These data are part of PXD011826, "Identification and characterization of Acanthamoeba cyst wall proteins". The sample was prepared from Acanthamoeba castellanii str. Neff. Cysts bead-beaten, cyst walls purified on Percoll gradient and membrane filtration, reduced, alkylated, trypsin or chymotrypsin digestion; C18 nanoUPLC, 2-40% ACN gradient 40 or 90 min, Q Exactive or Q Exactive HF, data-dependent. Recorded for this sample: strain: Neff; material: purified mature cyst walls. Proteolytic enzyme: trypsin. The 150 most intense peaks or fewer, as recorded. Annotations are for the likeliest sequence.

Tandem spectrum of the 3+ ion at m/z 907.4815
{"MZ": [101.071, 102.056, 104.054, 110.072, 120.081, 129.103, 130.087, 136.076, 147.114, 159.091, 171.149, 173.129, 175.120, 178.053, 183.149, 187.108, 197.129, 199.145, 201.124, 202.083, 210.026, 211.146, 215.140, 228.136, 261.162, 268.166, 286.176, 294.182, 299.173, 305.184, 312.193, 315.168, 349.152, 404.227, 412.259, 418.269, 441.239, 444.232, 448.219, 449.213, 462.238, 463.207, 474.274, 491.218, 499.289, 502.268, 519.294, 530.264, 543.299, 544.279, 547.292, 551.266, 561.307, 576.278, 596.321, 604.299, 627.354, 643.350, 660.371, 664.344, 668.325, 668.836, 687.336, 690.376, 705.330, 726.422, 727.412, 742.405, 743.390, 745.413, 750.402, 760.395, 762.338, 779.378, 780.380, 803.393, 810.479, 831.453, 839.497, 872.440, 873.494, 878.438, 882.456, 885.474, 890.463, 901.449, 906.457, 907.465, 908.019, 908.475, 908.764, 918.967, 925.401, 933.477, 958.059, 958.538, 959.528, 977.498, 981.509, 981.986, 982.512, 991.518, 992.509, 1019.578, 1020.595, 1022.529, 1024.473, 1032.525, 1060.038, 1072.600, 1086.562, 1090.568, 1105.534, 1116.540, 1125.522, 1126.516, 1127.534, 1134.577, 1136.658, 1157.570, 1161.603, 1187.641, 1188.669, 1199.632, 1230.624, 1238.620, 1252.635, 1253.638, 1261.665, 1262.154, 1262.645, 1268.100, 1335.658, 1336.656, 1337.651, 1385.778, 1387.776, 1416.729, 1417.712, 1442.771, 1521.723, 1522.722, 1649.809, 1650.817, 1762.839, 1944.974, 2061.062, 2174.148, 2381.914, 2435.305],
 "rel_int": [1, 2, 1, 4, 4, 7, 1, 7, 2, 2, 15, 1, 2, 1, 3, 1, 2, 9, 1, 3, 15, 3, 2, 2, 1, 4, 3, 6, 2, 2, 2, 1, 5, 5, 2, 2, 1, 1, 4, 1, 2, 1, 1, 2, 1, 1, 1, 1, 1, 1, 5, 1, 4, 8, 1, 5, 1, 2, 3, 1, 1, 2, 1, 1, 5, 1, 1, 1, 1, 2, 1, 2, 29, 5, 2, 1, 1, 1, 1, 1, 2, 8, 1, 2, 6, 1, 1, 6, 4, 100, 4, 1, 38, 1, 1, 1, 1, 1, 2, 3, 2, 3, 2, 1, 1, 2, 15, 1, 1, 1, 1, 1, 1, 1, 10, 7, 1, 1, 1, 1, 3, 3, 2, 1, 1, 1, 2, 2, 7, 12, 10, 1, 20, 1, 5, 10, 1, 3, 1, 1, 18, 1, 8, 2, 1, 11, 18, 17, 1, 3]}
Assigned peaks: 101.071: imm Q, 102.056: imm E, 120.081: imm F, 136.076: imm Y, 171.149: a2, 173.129: internal TV-CO, 175.120: y1, 183.149: internal PL-CO, 187.108: internal VS, 197.129: internal LT-H2O, 199.145: b2, 201.124: internal TV, 202.083: internal SN, 211.146: internal PL, 215.140: internal LT, 228.136: internal VQ, 261.162: internal FI, 268.166: b3-H2O, 286.176: b3, 294.182: internal PLT-H2O, 299.173: internal VQA, 312.193: internal PLT, 315.168: internal KGE, 349.152: internal SNF, 404.227: y3, 412.259: internal IVQA, 441.239: internal EPLT, 448.219: internal VSNF, 462.238: internal SNFI, 463.207: y8^2, 474.274: internal NFIV, 519.294: a5, 530.264: b5-NH3, 547.292: b5, 576.278: y5, 643.350: b6-NH3, 660.371: b6, 668.325: y12^2, 705.330: y6, 742.405: b7-NH3, 762.338: y7, 925.401: y8, 958.538: b9, 981.509: y18^2, 1022.529: y19-NH3^2, 1024.473: y9, 1125.522: y10, 1238.620: y11, 1252.635: y23-H2O^2, 1261.665: y23^2, 1335.658: y12, 1336.656: y12 M+1, 1385.778: b13, 1521.723: y14, 1522.722: y14 M+1, 1649.809: y15, 1650.817: y15 M+1, 1944.974: y18-NH3, 2061.062: y19, 2174.148: y20, 2435.305: y22
Proposed peptide: VVSNFIVQALKGEPLTVYGEGDQTR
Assignment confidence: 99%
Molecular formula: C121H194N32O39; Calculated monoisotopic mass: 2719.4181 Da; Error: +1.7 ppm; Neutral mass: 2719.423 Da